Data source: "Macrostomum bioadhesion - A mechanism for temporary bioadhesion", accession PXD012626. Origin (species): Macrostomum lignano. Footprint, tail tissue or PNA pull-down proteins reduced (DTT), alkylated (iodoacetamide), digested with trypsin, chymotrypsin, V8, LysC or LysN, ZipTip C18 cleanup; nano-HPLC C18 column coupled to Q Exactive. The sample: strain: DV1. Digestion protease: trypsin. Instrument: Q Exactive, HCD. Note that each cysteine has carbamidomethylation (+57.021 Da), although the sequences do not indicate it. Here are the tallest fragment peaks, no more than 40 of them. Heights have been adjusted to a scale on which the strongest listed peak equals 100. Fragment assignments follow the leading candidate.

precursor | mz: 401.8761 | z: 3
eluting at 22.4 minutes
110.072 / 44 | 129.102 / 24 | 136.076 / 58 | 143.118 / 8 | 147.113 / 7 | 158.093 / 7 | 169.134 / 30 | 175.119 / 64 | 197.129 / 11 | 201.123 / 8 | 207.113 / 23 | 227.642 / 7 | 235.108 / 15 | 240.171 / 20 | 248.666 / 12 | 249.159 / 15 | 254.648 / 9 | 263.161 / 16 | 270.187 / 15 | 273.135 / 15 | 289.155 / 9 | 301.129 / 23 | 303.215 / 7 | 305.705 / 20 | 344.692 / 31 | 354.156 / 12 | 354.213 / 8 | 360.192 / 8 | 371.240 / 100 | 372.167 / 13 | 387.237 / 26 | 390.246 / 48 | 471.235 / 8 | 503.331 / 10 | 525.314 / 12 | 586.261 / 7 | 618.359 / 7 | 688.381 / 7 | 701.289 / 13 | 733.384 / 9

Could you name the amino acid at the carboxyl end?
Residue: arginine (R).

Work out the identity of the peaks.
- y1, 175.119
- y2, 303.215
- y3, 390.246
- y4, 503.331
- y5, 618.359
- y6, 733.384
- b2, 301.129
- b3, 372.167
- b4, 471.235
- b5, 586.261
- b6, 701.289
- y1-NH3, 158.093
- b3-H2O, 354.156
- a2, 273.135
- internal-IS, 201.123
- internal-YA-CO, 207.113
- internal-YA, 235.108
- imm(H), 110.072
- imm(Y), 136.076

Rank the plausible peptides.
1. HYAVDDISKR [almost certain, 99%]